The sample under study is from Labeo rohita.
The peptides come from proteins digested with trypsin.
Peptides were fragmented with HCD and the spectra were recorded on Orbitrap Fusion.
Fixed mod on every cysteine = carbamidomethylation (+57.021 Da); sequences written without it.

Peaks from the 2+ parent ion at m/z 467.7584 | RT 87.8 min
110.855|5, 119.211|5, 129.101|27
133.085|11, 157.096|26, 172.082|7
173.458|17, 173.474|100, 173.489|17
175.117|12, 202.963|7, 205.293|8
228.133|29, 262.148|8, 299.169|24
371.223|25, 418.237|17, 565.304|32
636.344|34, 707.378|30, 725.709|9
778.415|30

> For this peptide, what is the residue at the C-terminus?
Arginine, i.e. R.

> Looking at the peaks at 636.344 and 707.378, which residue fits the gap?
The difference is 71.034, which corresponds to alanine (A), residue mass 71.037.

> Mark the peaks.
175.117 y1 +R | 262.148 y2 +S | 418.237 y4 +GV | 565.304 y5 +F | 636.344 y6 +A | 707.378 y7 +A | 778.415 y8 +A | 157.096 b1 +(carb)-L | 228.133 b2 +A | 299.169 b3 +A | 129.101 a1

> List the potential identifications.
(carb)-LAAAFGVSR
Certainty: good

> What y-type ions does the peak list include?
y1, y2, y4, y5, y6, y7 and y8.

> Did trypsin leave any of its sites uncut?
Zero.

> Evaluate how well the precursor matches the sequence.
Error in ppm: -1.0 (calculated m/z 467.7589).